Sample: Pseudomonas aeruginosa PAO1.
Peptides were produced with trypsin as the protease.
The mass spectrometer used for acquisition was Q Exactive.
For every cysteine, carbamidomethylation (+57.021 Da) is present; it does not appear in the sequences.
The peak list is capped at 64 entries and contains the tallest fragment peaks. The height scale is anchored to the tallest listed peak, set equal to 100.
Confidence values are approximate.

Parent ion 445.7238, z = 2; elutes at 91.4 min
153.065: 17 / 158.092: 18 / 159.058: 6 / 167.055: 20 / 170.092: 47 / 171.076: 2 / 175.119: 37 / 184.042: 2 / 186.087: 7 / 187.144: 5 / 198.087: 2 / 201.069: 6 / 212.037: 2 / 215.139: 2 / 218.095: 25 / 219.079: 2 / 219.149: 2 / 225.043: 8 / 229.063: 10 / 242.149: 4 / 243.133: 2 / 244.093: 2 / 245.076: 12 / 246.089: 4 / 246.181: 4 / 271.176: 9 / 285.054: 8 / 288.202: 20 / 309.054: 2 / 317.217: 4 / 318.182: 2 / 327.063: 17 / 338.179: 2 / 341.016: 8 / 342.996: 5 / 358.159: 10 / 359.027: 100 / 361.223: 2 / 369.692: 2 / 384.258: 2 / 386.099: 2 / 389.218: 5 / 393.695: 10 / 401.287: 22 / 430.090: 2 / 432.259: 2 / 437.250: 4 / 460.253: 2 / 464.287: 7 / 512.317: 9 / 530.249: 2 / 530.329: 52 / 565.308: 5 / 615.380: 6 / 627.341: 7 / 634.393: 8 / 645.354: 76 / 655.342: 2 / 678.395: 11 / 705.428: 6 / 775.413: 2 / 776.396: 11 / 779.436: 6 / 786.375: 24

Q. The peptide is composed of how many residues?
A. 7 residues long.

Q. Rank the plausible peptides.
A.
- NMDELLR (confident, 99%)

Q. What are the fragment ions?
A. 175.119 (y1), 288.202 (y2), 401.287 (y3), 530.329 (y4), 645.354 (y5), 776.396 (y6), 246.089 (b2), 158.092 (y1-NH3), 271.176 (y2-NH3), 384.258 (y3-NH3), 512.317 (y4-H2O), 627.341 (y5-H2O), 229.063 (b2-NH3), 218.095 (a2), 215.139 (int EL-CO), 243.133 (int EL), 245.076 (int DE), 358.159 (int DEL)

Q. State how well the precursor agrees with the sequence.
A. Calculated m/z: 445.7237; error: +0.3 ppm.